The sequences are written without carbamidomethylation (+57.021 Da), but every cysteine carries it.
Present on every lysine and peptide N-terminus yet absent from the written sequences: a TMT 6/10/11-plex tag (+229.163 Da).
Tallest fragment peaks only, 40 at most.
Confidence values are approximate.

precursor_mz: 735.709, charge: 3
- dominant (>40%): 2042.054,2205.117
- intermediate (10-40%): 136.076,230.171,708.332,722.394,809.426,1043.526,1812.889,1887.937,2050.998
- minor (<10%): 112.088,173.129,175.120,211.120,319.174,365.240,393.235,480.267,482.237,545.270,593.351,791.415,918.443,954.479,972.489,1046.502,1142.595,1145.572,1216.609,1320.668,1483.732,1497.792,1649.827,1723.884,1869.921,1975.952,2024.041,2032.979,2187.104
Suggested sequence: YSIESYAVQARPEGSRY - very high
Calculated mass: 2204.1065 Da
Intensity explained: 64%
Precursor neutral mass: 2204.105 Da
Stretches of unproven order: Q9-R11, P12-E13, G14-R16
Identified fragments: 2205.117 [precursor], 136.076 [imm. Y], 230.171 [cleaved tag], 809.426 [b_5], 708.332 [y_6], 1043.526 [b_7], 722.394 [b_4], 1812.889 [y_16], 791.415 [b_5-H2O], 972.489 [b_6], 482.237 [y_4], 1046.502 [y_9-NH3], 480.267 [b_2], 393.235 [b_1], 2024.041 [b_16], 918.443 [y_8-NH3], 593.351 [b_3], 1483.732 [y_13], 954.479 [b_6-H2O], 365.240 [a_1], 1497.792 [b_11], 1145.572 [y_10-NH3], 1216.609 [y_11-NH3], 1142.595 [b_8], 112.088 [imm. R-NH3], 1723.884 [b_13]

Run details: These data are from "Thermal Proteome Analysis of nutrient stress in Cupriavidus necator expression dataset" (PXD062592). Sample origin: Cupriavidus necator H16. Sample details: strain: H16; material: cells. enzyme=trypsin. MS/MS acquired on Q Exactive. Where isotope peaks gave a fragment's charge, it was converted to its singly charged m/z.